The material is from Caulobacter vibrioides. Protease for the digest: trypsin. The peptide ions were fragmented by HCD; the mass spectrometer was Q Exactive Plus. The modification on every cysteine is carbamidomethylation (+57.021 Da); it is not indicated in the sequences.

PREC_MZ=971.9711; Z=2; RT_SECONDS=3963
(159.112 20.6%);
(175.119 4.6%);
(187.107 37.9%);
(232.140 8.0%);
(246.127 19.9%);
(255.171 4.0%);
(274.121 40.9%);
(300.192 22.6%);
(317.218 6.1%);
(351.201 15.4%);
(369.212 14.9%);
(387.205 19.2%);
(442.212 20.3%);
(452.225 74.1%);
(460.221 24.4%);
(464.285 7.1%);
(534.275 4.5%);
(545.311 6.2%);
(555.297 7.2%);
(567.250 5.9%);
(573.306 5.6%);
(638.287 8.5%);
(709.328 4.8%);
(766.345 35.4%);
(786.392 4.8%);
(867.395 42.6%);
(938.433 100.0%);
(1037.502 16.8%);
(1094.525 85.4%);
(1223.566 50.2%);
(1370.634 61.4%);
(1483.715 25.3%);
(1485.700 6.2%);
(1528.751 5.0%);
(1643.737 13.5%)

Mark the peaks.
[(159.11, "a2"), (175.12, "y1"), (187.11, "b2"), (232.14, "y2"), (246.13, "int. LC-CO"), (274.12, "int. LC"), (300.19, "b3"), (387.21, "int. LCL"), (442.21, "b4-H2O"), (452.23, "y4"), (460.22, "b4"), (534.28, "int. LCLF"), (545.31, "a5"), (555.30, "b5-H2O"), (567.25, "y5"), (573.31, "b5"), (638.29, "y6"), (709.33, "y7"), (766.35, "y8"), (867.40, "y9"), (938.43, "y10"), (1037.50, "y11"), (1094.53, "y12"), (1223.57, "y13"), (1370.63, "y14"), (1483.72, "y15"), (1643.74, "y16")]

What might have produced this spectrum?
SVLCLFEGVATGAADGYGR
Conf.: 0.99

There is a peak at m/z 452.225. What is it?
You are looking at y4 at m/z 452.225, which corresponds to the last 4 residues (GYGR), charge 1+.

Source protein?
Acetolactate synthase (CCNA_00397, A0A0H3C5S6), residues 42 to 60.

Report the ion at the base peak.
The ion observed at m/z 938.433 is y10. It represents the last 10 residues (ATGAADGYGR), charge 1+.